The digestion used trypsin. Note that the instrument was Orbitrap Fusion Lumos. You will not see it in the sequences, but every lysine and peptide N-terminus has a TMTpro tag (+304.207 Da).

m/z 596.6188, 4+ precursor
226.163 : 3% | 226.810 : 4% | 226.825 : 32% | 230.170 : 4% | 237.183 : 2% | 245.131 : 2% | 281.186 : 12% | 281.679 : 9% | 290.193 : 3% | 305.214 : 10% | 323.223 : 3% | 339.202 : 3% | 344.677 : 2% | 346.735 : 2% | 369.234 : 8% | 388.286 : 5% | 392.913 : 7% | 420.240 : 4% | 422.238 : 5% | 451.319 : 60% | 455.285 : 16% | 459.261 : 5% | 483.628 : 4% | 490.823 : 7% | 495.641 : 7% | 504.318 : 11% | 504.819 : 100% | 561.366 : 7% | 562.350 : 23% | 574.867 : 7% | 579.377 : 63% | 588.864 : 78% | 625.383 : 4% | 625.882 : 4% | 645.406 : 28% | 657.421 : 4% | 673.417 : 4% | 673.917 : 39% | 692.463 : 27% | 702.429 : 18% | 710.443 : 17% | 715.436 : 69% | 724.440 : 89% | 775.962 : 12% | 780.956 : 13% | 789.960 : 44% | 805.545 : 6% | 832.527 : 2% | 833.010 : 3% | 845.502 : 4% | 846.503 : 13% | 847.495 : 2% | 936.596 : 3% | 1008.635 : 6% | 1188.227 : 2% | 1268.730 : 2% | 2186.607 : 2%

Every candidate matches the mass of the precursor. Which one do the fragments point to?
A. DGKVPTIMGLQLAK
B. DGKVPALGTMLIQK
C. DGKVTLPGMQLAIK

The answer is B, DGKVPALGTMLIQK. b and y ions that find a matching peak: 6 for A, 17 for B and 7 for C.

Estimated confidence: 99%
Peaks accounted for: 504.82 = b4²⁺, 724.44 = b9²⁺, 588.86 = b6²⁺, 715.44 = b9-H2O²⁺, 579.38 = y2, 451.32 = y1, 789.96 = b10²⁺, 673.92 = b8²⁺, 645.41 = b7²⁺, 692.46 = y3, 562.35 = y2-NH3, 455.29 = b3²⁺, 846.50 = b11²⁺, 780.96 = b10-H2O²⁺, 305.21 = whole tag, 281.68 = y2-NH3²⁺, 561.37 = y2-H2O, 1008.64 = b4, 805.55 = y4, 459.26 = internal TMLI, 420.24 = b1, 290.19 = y2²⁺, 226.16 = y1²⁺, 339.20 = internal PALG, 346.74 = y3²⁺, 245.13 = internal ML